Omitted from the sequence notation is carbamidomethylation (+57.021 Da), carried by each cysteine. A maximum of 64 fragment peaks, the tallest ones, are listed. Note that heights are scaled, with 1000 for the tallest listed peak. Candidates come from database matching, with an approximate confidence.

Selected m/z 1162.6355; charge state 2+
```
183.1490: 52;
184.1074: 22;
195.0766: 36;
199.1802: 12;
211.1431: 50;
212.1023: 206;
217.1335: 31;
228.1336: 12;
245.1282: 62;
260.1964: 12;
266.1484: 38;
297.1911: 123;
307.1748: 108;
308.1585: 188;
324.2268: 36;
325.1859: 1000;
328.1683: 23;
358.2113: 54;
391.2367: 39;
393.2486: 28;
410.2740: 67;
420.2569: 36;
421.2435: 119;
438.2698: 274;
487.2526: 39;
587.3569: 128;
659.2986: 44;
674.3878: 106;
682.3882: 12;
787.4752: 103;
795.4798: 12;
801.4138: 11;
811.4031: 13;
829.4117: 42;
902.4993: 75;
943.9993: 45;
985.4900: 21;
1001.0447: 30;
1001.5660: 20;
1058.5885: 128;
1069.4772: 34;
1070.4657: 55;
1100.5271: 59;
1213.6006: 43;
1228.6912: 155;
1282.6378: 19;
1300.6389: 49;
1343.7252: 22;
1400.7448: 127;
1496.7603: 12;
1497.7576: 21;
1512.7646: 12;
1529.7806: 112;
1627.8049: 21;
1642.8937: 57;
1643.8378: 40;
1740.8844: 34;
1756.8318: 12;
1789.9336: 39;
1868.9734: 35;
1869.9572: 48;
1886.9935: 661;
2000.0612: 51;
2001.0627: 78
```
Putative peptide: NPIIPFIEGDGIGVDISPVMIK
Estimated confidence: very strong
Molecular formula: C107H174N24O31S | Theoretical neutral mass: 2323.2498 Da | Mass error: +2.9 ppm | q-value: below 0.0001 | Protein match: Isocitrate dehydrogenase [NADP] (icd, Q02NB5) | Location: 28-49 | Taxon: Pseudomonas aeruginosa | Order not shown by the fragments: N1-P2, G11-I12, P18-V19, I21-K22
Peak labels: 183.1490 (internal PI-CO), 184.1074 (a(2)), 195.0766 (b(2)-NH3), 211.1431 (internal PI), 212.1023 (b(2)), 217.1335 (internal PF-CO), 228.1336 (internal GIG), 245.1282 (internal PF), 260.1964 (y(2)), 297.1911 (a(3)), 307.1748 (b(3)-H2O), 308.1585 (b(3)-NH3), 324.2268 (internal PII), 325.1859 (b(3)), 328.1683 (internal PVM), 358.2113 (internal IPF), 391.2367 (y(3)), 410.2740 (a(4)), 420.2569 (b(4)-H2O), 421.2435 (b(4)-NH3), 438.2698 (b(4)), 487.2526 (internal PFIE), 587.3569 (y(5)), 659.2986 (internal PFIEGD), 674.3878 (y(6)), 682.3882 (b(6)), 787.4752 (y(7)), 795.4798 (b(7)), 902.4993 (y(8)), 943.9993 (y(18)^2), 1001.5660 (y(9)), 1058.5885 (y(10)), 1228.6912 (y(12)), 1343.7252 (y(13)), 1400.7448 (y(14)), 1512.7646 (y(15)-NH3), 1529.7806 (y(15)), 1789.9336 (y(17)), 1868.9734 (y(18)-H2O), 1869.9572 (y(18)-NH3), 1886.9935 (y(18)), 2000.0612 (y(19)), 2001.0627 (y(19)+i)

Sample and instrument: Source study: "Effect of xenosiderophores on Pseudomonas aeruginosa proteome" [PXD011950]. The sample was obtained from Pseudomonas aeruginosa PAO1. The sample: strain: PAO1; material: cell lysate; medium: iron-starvation medium. Protease: trypsin. MS used: Q Exactive.